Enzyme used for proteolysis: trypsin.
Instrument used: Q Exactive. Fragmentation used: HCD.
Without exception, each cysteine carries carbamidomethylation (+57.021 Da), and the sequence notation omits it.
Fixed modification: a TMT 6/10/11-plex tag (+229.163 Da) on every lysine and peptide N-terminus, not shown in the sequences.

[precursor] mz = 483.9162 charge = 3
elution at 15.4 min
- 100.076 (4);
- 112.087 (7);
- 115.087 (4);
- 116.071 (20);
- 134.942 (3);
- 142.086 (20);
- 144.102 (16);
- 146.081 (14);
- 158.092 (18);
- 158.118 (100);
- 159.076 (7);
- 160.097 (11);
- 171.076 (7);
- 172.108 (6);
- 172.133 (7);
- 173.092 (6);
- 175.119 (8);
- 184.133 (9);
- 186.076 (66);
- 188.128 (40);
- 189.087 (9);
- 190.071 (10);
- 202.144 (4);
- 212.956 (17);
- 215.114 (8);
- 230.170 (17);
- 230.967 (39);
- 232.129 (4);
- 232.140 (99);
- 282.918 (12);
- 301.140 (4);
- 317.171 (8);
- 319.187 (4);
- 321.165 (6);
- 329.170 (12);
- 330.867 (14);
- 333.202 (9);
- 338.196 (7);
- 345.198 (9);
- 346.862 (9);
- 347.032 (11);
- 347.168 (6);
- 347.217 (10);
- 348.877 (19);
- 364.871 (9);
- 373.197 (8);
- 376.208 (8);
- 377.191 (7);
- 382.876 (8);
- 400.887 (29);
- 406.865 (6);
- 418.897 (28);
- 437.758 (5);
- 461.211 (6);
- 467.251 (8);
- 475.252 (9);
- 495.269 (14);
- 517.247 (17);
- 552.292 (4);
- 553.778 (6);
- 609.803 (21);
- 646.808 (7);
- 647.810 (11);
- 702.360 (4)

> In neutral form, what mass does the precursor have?
1448.727 Da, calculated as (m/z − 1.00728) × 3.

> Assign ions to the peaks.
175.12: y1 +R
232.14: y2 +G
347.17: y3 +D
461.21: y4 +N
467.25: y6++ +KN[Deamidated]
345.20: b1 +D
517.25: b3 +GD
437.76: b4++ +K
495.27: b5++ +N[Deamidated]
552.29: b6++ +N
609.80: b7++ +D
158.09: y1-NH3
215.11: y2-NH3
702.36: int DKN[Deamidated]N
112.09: imm R-NH3
230.17: whole tag

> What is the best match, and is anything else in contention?
DGDKN[Deamidated]NDGR
Conf.: confident, 98%
Not ruled out: nothing close

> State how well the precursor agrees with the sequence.
With a calculated m/z of 483.9160, the error comes to +0.4 ppm.

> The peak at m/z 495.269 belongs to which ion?
Ion b5++ is the peak at m/z 495.269: the first 5 residues (DGDKN), charge 2+.